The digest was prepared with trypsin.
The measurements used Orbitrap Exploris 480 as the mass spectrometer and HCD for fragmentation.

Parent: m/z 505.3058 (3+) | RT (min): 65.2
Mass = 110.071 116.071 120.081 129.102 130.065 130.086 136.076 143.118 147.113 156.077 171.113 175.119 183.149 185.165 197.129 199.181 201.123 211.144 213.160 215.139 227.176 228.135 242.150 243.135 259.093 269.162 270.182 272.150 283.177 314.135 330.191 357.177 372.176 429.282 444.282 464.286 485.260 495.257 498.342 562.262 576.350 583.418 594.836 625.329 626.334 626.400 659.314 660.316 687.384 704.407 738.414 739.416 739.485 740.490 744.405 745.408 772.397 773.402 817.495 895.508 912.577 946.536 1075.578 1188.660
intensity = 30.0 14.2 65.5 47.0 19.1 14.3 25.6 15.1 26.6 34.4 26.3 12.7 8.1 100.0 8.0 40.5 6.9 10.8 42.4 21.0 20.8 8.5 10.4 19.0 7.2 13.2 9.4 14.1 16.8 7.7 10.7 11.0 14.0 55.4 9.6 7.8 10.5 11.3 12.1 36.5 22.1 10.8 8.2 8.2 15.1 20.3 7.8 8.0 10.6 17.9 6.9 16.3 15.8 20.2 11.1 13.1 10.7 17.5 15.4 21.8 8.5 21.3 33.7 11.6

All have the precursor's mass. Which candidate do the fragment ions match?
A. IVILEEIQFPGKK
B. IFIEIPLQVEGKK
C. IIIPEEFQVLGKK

A, i.e. IVILEEIQFPGKK.

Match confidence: 99%
Peak annotations:
- Imm-F, 120.081
- y1-H2O+, 129.102
- y1-NH3+, 130.086
- y1+, 147.113
- a2+, 185.165
- b2+, 213.160
- internal PGK, 283.177
- internal LEE, 372.176
- y4+, 429.282
- internal ILEE, 485.260
- y5+, 576.350
- y10++, 594.836
- y6-NH3+, 687.384
- y6+, 704.407
- y7+, 817.495
- y8+, 946.536
- y9+, 1075.578
- y10+, 1188.660